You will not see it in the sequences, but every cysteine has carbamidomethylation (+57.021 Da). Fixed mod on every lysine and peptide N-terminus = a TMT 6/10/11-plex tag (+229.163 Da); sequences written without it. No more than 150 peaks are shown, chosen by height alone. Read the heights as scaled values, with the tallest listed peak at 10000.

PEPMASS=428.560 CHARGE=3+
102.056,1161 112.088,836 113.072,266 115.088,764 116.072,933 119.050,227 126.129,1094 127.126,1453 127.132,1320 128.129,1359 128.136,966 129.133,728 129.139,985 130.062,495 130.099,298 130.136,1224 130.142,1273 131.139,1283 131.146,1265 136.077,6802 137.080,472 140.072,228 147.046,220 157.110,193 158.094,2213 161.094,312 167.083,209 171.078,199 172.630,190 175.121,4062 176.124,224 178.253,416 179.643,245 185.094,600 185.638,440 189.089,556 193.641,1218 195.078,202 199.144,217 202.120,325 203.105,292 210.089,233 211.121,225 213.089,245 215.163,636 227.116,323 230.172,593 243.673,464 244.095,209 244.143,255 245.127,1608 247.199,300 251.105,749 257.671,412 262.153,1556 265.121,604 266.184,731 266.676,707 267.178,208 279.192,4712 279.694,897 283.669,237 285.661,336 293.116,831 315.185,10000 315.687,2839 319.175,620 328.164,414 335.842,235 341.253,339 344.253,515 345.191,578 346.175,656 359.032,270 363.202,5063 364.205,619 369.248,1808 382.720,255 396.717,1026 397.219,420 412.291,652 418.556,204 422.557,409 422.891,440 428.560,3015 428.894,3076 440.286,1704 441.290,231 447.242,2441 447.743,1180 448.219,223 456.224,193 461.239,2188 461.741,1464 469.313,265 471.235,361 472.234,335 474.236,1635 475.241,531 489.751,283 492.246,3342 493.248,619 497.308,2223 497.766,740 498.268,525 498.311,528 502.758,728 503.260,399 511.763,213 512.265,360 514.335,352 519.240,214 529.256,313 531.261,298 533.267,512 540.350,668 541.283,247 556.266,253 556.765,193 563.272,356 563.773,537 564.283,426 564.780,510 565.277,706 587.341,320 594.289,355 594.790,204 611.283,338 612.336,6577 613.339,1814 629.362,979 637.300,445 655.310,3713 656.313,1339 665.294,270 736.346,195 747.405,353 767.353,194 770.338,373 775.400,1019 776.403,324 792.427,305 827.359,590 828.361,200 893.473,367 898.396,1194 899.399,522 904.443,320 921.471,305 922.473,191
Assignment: RAGDYQ(deam)TSR
Confidence: 99%
Modifications: deamidation on Q6; Chemical formula: C50[13C]4H87N16[15N]O19; Calculated monoisotopic mass: 1282.6469 Da; Matched intensity: 72%; Backbone bonds with an ion: 8 of 8; From protein: Extracellular solute-binding protein family 5 (Dhaf_3016, B8FZX8); Taxon: Desulfitobacterium hafniense; Precursor neutral mass: 1282.658 Da
Interpreted peaks: b4^2 315.185, immonium Y 136.077, b4-17 612.336, y3 363.202, y1 175.121, y5 655.310, y4 492.246, parent^3 iso1 428.894, parent^3 428.560, b4^2 iso1 315.687, b3-17 497.308, y1-17 158.094, b6^2 461.239, b4-17 iso1 613.339, b2-17 440.286, y4-18 474.236, y2-17 245.127, y2 262.153, b6^2 iso1 461.741, tag reporter 127.126, tag reporter 128.129, y5 iso1 656.313, tag reporter 127.132, tag reporter 131.139, tag reporter 130.142, tag reporter 131.146, tag reporter 130.136, b1^2 193.641, y8 898.396, tag reporter 126.129, b5^2 396.717, b5-17 775.400, tag reporter 129.139, b4 629.362, tag reporter 128.136, immonium R-17 112.088, int YQ(deam) 293.116, b7-18^2 502.758, tag reporter 129.133, y3-17 346.175, y4 iso1 493.248, y3 iso1 364.205, int YQ(deam)-28 265.121, cleaved tag 230.172, y7 827.359, y3-18 345.191, int TS 189.089, y4-18 iso1 475.241, b3-17 iso1 498.311, y8 iso1 899.399, immonium Y iso1 137.080, y5-18 637.300, parent-18^3 iso1 422.891, b5^2 iso1 397.219, b3^2 257.671, parent-18^3 422.557, b7-18^2 iso1 503.260, y6 770.338, a6 893.473, b3 514.335, b5-17 iso1 776.403, b6-17 904.443, int TS-28 161.094, b6 921.471, b5 792.427, y2-18 244.143, b2-17 iso1 441.290, y1 iso1 176.124, b7^2 511.763, int AGD 244.095, y7 iso1 828.361, int TS-18 171.078, y1-18 157.110, b6 iso1 922.473

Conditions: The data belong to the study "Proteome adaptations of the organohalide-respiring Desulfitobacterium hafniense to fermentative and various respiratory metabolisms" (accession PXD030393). The sample derives from Desulfitobacterium hafniense DCB-2. Conditions of this sample: strain: DCB-2; material: cells; extract: OFF-Gel peptide fraction; fraction: 07. Digestion of the proteins employed trypsin. MS2 spectra: HCD, acquired on Orbitrap Fusion Lumos.